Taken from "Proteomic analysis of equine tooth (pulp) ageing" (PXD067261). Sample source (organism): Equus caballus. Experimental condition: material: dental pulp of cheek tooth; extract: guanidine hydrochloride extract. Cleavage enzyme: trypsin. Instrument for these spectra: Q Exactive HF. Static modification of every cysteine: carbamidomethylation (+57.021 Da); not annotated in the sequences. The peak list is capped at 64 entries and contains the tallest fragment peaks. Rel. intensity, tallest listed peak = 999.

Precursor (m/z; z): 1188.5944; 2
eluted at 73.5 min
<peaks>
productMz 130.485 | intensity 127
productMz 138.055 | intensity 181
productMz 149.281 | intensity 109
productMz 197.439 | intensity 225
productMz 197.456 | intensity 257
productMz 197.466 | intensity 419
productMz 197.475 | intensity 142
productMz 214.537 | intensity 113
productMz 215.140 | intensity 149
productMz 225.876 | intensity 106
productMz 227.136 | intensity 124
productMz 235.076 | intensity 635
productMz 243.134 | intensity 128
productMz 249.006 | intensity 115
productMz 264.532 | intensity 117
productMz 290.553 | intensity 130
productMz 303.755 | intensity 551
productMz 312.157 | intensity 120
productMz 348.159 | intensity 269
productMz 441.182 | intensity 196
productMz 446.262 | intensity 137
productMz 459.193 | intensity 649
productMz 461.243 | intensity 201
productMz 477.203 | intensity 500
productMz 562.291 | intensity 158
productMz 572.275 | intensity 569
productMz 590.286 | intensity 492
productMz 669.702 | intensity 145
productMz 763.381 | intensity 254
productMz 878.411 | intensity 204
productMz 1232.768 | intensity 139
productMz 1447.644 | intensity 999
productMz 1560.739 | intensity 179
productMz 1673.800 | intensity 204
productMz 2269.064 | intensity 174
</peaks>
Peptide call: ELSM[Oxidation]IILLPDDIEDESTGLEK
Certainty: 0.90
Modified residues: oxidation on M4; Theoretical neutral mass: 2375.1665 Da; Precursor error: +3.2 ppm; Share of listed intensity explained: 63%; Bond coverage: 9 of 20; Neutral mass: 2375.174 Da; Order not shown by the fragments: E1-L2, S3-M4, P9-E13, E15-T17, G18-K21
Fragment annotation:
<peaks>
productMz 130.485 | intensity 127 | ann ?
productMz 138.055 | intensity 181 | ann ?
productMz 149.281 | intensity 109 | ann ?
productMz 197.439 | intensity 225 | ann ?
productMz 197.456 | intensity 257 | ann ?
productMz 197.466 | intensity 419 | ann ?
productMz 197.475 | intensity 142 | ann ?
productMz 214.537 | intensity 113 | ann ?
productMz 215.140 | intensity 149 | ann a2
productMz 225.876 | intensity 106 | ann ?
productMz 227.136 | intensity 124 | ann ?
productMz 235.076 | intensity 635 | ann internal SM[Oxidation]
productMz 243.134 | intensity 128 | ann b2
productMz 249.006 | intensity 115 | ann ?
productMz 264.532 | intensity 117 | ann ?
productMz 290.553 | intensity 130 | ann ?
productMz 303.755 | intensity 551 | ann ?
productMz 312.157 | intensity 120 | ann b3-18
productMz 348.159 | intensity 269 | ann internal LSM[Oxidation]
productMz 441.182 | intensity 196 | ann ?
productMz 446.262 | intensity 137 | ann y4
productMz 459.193 | intensity 649 | ann b4-18
productMz 461.243 | intensity 201 | ann internal LSM[Oxidation]I
productMz 477.203 | intensity 500 | ann b4
productMz 562.291 | intensity 158 | ann a5
productMz 572.275 | intensity 569 | ann b5-18
productMz 590.286 | intensity 492 | ann b5
productMz 669.702 | intensity 145 | ann ?
productMz 763.381 | intensity 254 | ann y7
productMz 878.411 | intensity 204 | ann y8
productMz 1232.768 | intensity 139 | ann ?
productMz 1447.644 | intensity 999 | ann y13
productMz 1560.739 | intensity 179 | ann y14
productMz 1673.800 | intensity 204 | ann y15
productMz 2269.064 | intensity 174 | ann ?
</peaks>